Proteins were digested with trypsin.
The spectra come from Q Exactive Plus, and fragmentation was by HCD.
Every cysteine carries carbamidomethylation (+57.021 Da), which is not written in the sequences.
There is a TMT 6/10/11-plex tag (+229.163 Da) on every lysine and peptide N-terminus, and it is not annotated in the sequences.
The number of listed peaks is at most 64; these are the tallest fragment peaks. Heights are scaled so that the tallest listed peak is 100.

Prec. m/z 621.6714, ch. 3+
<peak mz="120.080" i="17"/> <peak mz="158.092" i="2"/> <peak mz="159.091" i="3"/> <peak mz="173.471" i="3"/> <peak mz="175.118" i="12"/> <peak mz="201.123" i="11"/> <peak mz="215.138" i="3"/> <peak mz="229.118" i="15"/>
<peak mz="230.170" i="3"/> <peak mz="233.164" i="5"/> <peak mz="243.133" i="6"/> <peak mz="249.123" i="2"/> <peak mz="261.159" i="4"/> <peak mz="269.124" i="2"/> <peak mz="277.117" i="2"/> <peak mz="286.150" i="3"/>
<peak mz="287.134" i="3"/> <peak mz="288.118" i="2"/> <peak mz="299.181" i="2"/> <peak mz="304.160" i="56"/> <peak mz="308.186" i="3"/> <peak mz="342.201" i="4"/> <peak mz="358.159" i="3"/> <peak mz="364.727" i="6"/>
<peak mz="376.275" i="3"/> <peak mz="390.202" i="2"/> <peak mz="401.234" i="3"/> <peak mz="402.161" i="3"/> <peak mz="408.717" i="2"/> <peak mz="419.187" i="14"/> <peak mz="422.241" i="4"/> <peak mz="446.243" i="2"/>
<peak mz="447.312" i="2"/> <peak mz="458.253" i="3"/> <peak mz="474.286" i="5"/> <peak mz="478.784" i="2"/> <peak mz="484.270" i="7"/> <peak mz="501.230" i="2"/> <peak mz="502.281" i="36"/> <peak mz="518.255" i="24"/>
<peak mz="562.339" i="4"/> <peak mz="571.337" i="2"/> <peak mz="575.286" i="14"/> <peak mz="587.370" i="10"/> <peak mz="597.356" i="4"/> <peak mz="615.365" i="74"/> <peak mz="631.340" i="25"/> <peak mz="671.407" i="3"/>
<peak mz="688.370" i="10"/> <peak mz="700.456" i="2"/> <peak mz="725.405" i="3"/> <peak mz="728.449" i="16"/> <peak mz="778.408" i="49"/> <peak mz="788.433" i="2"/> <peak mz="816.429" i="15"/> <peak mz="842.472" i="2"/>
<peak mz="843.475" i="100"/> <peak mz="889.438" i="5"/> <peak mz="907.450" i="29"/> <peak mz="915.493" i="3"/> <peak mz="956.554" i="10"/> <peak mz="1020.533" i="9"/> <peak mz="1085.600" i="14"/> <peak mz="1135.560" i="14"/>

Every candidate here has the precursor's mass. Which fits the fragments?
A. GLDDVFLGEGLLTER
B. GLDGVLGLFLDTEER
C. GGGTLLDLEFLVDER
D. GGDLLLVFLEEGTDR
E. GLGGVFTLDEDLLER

Select C (GGGTLLDLEFLVDER). Matched fragment ions of the b and y series: 2 for A, 2 for B, 16 for C, 1 for D and 3 for E.

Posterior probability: 99%
Fragment ions: 120.080 F immonium, 158.092 y1-NH3, 175.118 y1, 201.123 internal LD-CO, 215.138 internal TL, 229.118 internal LD, 230.170 cleaved tag, 233.164 internal FL-CO, 243.133 internal LE, 249.123 internal EF-CO, 261.159 internal FL, 277.117 internal EF, 286.150 y2-H2O, 287.134 y2-NH3, 304.160 y2, 342.201 internal LLD, 358.159 internal DLE, 390.202 internal LEF, 401.234 b3, 402.161 y3-NH3, 419.187 y3, 474.286 a4, 484.270 b4-H2O, 501.230 y4-NH3, 502.281 b4, 518.255 y4, 587.370 a5, 597.356 b5-H2O, 615.365 b5, 631.340 y5, 700.456 a6, 728.449 b6, 778.408 y6, 843.475 b7, 889.438 y7-H2O, 907.450 y7, 956.554 b8, 1020.533 y8, 1085.600 b9, 1135.560 y9